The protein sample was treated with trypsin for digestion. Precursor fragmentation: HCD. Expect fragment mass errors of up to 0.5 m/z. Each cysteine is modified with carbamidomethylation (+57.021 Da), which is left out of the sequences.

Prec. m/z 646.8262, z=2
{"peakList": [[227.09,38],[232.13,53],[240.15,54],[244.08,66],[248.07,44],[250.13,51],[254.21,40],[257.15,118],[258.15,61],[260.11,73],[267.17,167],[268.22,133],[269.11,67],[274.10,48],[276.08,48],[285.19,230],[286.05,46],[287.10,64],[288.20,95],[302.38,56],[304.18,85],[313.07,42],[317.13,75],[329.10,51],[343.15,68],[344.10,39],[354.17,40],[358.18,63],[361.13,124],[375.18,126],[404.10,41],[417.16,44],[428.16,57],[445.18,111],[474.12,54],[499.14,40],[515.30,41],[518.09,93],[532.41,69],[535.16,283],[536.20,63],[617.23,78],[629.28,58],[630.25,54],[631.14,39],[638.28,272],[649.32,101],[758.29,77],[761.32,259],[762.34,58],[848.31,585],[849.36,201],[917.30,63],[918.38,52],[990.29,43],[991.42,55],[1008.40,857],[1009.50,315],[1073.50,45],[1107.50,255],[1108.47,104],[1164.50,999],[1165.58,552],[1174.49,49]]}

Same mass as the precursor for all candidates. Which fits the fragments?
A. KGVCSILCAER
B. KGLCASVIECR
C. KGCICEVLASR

Option A. Matched fragment ions of the b and y series: 13 for A, 3 for B and 3 for C.

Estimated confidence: firm, 99%
Interpreted peaks:
| m/z | ion |
|---|---|
| 257.15 | a3 |
| 267.17 | b3-H2O |
| 285.19 | b3 |
| 287.10 | y2-NH3 |
| 304.18 | y2 |
| 358.18 | y3-NH3 |
| 375.18 | y3 |
| 417.16 | a4 |
| 428.16 | b4-NH3 |
| 445.18 | b4 |
| 518.09 | y4-NH3 |
| 535.16 | y4 |
| 536.20 | y4 13C |
| 758.29 | b7 |
| 761.32 | y6 |
| 762.34 | y6 13C |
| 848.31 | y7 |
| 849.36 | y7 13C |
| 918.38 | b8 |
| 991.42 | y8-NH3 |
| 1008.40 | y8 |
| 1009.50 | y8 13C |
| 1107.50 | y9 |
| 1108.47 | y9 13C |
| 1164.50 | y10 |
| 1165.58 | y10 13C |